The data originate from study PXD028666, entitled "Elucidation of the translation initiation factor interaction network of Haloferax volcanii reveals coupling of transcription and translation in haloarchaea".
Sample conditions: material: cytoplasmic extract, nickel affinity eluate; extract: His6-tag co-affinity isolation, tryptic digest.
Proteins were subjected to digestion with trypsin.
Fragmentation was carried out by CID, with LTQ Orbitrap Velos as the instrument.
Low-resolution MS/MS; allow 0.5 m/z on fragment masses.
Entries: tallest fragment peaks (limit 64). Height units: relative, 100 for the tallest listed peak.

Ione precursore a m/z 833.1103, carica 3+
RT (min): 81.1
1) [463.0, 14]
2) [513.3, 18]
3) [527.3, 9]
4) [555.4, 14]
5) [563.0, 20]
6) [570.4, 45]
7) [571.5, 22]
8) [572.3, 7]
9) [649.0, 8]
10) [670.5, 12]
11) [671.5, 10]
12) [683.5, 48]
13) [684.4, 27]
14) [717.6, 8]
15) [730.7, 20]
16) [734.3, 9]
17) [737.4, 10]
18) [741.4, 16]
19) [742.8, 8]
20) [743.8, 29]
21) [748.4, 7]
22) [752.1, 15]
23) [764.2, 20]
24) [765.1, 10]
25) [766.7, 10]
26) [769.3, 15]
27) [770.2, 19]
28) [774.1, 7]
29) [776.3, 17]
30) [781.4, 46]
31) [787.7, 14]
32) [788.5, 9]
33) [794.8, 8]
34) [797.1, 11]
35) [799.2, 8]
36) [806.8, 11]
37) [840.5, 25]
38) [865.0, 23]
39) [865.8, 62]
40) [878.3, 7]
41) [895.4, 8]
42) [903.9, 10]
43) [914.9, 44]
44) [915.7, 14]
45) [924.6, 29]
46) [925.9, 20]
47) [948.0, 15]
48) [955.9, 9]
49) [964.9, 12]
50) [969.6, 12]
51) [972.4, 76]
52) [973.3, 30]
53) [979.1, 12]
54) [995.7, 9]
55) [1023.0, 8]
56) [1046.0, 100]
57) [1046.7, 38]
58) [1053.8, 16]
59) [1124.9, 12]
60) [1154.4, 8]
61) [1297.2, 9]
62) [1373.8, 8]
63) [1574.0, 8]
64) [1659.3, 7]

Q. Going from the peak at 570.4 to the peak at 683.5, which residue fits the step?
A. A gap of 113.1 fits leucine or isoleucine (L/I), residue mass 113.1.

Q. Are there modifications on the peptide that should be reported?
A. None to report.

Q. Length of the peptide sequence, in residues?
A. Residues: 23.

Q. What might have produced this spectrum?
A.
  GVNHFDVAPTYGDAELKLGPKLR - 0.99

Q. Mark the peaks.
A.
  463.0 y8 2+
  513.3 y4
  527.3 a5 or y9 2+
  555.4 b5
  563.0 y10 2+
  570.4 y5
  571.5 y5 iso1
  649.0 y12 2+
  670.5 b6
  683.5 y6
  684.4 y6 iso1
  730.7 y13 2+
  741.4 a7
  769.3 b7
  781.4 y14 2+ or y21 3+
  787.7 b15 2+
  840.5 b8
  865.0 y16 2+
  914.9 y17 2+
  924.6 y8
  964.9 b18 2+
  972.4 y18 2+
  1046.0 y19 2+
  1053.8 y9

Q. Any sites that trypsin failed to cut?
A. 2 found, after K17 and K21.